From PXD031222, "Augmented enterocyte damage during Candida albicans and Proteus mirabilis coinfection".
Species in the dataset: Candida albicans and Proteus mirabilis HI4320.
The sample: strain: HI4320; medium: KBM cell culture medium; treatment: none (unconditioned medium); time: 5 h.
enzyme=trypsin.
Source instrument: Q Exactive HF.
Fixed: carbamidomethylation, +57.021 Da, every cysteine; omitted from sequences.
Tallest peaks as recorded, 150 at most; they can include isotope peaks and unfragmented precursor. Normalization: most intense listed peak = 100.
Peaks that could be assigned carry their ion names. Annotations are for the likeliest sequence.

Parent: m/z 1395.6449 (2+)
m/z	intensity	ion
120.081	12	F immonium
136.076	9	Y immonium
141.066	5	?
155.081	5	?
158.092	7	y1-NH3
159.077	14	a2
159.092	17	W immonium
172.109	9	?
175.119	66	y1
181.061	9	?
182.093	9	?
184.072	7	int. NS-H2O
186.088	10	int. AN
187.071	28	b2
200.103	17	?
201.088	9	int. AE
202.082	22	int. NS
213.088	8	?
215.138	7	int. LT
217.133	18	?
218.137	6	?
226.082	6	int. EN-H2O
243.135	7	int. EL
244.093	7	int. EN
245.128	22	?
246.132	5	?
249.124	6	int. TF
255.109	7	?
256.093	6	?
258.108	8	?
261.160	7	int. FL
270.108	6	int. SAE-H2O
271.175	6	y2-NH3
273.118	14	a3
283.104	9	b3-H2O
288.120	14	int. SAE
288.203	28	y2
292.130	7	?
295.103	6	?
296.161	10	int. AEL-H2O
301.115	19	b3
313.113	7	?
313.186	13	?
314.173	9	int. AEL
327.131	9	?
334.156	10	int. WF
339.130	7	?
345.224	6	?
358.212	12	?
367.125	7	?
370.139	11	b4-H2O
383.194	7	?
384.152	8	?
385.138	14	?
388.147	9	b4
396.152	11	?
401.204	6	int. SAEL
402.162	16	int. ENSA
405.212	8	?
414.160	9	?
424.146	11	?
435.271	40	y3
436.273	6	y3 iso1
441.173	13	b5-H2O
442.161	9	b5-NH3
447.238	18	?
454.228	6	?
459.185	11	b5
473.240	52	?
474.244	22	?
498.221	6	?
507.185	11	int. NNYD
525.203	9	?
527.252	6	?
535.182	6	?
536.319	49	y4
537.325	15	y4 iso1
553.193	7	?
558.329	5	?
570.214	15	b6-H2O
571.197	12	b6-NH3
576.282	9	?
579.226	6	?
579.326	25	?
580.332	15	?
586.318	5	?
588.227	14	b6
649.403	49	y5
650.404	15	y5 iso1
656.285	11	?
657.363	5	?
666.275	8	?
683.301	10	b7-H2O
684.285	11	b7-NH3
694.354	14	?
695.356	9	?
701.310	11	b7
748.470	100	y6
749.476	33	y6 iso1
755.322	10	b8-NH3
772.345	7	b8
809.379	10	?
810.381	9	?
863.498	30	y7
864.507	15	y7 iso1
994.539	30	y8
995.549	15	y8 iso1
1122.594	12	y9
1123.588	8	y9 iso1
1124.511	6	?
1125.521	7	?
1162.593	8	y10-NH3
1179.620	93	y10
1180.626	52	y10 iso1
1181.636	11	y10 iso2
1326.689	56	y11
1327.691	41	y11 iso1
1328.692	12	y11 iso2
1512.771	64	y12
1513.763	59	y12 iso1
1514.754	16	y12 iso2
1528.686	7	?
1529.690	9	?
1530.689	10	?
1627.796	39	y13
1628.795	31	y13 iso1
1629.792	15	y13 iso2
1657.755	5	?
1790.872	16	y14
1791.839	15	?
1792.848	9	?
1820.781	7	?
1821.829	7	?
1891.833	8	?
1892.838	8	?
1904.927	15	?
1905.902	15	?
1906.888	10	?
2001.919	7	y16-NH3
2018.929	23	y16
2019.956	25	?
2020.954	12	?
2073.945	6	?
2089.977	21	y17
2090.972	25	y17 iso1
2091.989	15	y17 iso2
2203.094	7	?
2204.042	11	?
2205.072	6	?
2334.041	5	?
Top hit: GENSAELANNYDWFGQMDVLTFLR (99%)
Modifications: none; Monoisotopic mass: 2789.2755 Da; Organism: Proteus mirabilis